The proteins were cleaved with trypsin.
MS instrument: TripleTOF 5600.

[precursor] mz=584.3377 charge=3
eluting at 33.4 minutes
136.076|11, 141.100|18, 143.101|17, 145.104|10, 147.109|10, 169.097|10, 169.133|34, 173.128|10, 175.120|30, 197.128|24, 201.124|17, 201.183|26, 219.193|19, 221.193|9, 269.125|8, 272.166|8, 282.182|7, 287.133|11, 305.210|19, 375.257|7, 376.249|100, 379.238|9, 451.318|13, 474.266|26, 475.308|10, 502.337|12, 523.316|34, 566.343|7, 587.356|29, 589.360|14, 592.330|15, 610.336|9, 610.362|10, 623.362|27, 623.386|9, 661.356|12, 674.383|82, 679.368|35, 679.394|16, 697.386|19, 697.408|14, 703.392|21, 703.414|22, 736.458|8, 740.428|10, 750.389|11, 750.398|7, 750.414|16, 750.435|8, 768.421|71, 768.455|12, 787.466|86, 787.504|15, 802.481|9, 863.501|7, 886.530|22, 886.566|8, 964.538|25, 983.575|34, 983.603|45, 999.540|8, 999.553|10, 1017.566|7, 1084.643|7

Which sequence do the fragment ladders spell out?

Precursor neutral mass is 1749.991 Da (m/z 584.3377, charge state 3+).

y ions: C-terminus first, starting mass water plus a proton (19.018):
y1 175.120: +156.102 = R
y? 474.266: +299.146 = possibly L/I + W
y? 587.356: +113.090 = L/I
y? 674.383: +87.027 = S
y? 787.466: +113.083 = L/I
y? 886.530: +99.064 = V
y? 983.575: +97.045 = P
Whole peptide (MH+) minus the last y ion: 767.42 = a gap, not read here

b ladder, starting at 1.007 for a proton, read from the N-terminus:
b1 376.249: +375.242 = A with the terminal +304.21
b2 523.316: +147.067 = F
b3 610.362: +87.046 = S
b4 697.386: +87.024 = S
b5 768.421: +71.035 = A
b7 964.538: +196.117 = possibly P + V

That gives (+304.21)-AFSSAPVLSL[299.146 Da]R; these steps do not settle the rest. Mass does not tell L from I, so L stands for either.

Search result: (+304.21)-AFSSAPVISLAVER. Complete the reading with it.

AVE weighs 299.148, for the gap of 299.146.
Its calculated mass is 1749.993 Da, and the precursor gives 1749.991.

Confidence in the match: 0.99
Labelled peaks: {"141.100": "internal AP-CO", "169.097": "internal AP", "169.133": "internal PV-CO", "173.128": "internal IS-CO", "175.120": "y1", "197.128": "internal PV", "201.124": "internal IS", "287.133": "y2-NH3", "305.210": "whole tag", "376.249": "b1", "474.266": "y4", "523.316": "b2", "587.356": "y5", "592.330": "b3-H2O", "610.362": "b3", "674.383": "y6", "679.368": "b4-H2O", "697.386": "b4", "740.428": "a5", "750.414": "b5-H2O", "768.421": "b5", "787.466": "y7", "886.530": "y8", "964.538": "b7", "983.575": "y9"}